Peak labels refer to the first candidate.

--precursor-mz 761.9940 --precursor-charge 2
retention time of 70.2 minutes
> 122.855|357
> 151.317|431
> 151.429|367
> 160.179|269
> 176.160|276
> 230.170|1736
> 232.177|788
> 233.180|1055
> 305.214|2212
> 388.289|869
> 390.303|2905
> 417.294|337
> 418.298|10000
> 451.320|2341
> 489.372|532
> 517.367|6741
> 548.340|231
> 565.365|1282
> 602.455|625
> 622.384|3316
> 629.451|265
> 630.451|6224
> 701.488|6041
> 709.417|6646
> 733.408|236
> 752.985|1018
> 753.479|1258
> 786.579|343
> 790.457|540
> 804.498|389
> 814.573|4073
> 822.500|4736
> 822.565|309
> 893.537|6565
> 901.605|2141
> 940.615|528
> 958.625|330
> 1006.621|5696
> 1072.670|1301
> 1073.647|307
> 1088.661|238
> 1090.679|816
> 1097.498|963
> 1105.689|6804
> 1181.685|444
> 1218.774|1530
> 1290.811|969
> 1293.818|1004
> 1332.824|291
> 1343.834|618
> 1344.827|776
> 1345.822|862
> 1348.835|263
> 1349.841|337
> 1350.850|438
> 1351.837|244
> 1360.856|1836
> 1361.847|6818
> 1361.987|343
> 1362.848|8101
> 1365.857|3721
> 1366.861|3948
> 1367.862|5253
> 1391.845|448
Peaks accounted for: 305.21 is cleaved tag | 390.30 is a1+ | 418.30 is b1+ | 451.32 is y1+ | 489.37 is a2+ | 517.37 is b2+ | 548.34 is y2-NH3+ | 565.37 is y2+ | 602.46 is a3+ | 622.38 is y3+ | 630.45 is b3+ | 701.49 is b4+ | 709.42 is y4+ | 752.99 is prec-H2O++ | 753.48 is prec-NH3++ | 786.58 is a5+ | 804.50 is y5-H2O+ | 814.57 is b5+ | 822.50 is y5+ | 893.54 is y6+ | 901.61 is b6+ | 940.62 is b7-H2O+ | 958.63 is b7+ | 1006.62 is y7+ | 1072.67 is b8+ | 1088.66 is y8-NH3+ | 1105.69 is y8+
Peptide: (tmtpro)-IVIALSGNK(tmtpro)
Certainty: secure, 99%
Modified residues: a TMTpro tag on the N-terminus and a TMTpro tag on K9
Formula: C57[13C]14H125N13[15N]4O18
Calculated monoisotopic mass: 1521.9740 Da
Error: -0.3 ppm
Backbone bonds with an ion: 8 of 8

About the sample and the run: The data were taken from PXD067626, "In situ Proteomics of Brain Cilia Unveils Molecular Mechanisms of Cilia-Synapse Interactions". The sample was sourced from Mus musculus. Recorded for this sample: extract: streptavidin-enriched biotinylated proteins; fraction: fraction 11. The peptides come from proteins digested with trypsin. Precursor fragmentation: HCD.